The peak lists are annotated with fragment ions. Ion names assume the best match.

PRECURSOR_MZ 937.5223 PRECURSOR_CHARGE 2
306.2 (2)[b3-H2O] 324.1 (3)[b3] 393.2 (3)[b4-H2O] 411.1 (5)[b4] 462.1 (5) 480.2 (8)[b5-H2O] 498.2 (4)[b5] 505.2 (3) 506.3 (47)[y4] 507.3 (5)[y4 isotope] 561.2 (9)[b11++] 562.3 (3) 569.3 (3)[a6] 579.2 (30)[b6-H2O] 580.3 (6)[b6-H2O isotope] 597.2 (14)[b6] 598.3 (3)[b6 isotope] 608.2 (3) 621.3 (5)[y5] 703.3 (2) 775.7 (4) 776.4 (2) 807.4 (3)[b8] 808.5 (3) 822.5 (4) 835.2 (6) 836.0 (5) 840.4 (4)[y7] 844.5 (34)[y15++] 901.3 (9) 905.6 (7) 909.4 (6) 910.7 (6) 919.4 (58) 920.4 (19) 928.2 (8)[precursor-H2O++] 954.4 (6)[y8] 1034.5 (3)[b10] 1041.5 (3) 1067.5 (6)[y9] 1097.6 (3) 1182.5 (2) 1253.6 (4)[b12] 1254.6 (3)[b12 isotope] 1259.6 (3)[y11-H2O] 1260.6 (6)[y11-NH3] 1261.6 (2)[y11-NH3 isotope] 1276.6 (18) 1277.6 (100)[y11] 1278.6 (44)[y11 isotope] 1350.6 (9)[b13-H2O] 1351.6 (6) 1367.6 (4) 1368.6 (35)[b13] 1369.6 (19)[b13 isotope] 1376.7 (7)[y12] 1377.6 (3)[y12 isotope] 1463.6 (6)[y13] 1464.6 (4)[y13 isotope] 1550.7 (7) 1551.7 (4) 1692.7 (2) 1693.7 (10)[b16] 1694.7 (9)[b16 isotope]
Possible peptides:
1. SVHSSVPLLNSK(+4)DPIDR(+6) | 0.99
Monoisotopic mass: 1873.0303 Da
Precursor mass error: -0.1 ppm
Share of listed intensity explained: 71%
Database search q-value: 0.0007
From protein: Acetyl-CoA carboxylase 1 (ACACA, Q13085)
Species: Homo sapiens
Measured neutral mass: 1873.030 Da
Residues the ladder does not order: S1-V2, P7-L8, P14-D16

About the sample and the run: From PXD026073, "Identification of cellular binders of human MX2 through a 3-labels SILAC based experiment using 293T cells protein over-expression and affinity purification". Biological source: Homo sapiens. Sample conditions: strain: 293T; material: cell lysate; extract: streptavidin affinity purification. The enzyme used for digestion was trypsin. Acquisition instrument: LTQ Orbitrap Velos. Expect fragment mass errors of up to 0.5 m/z.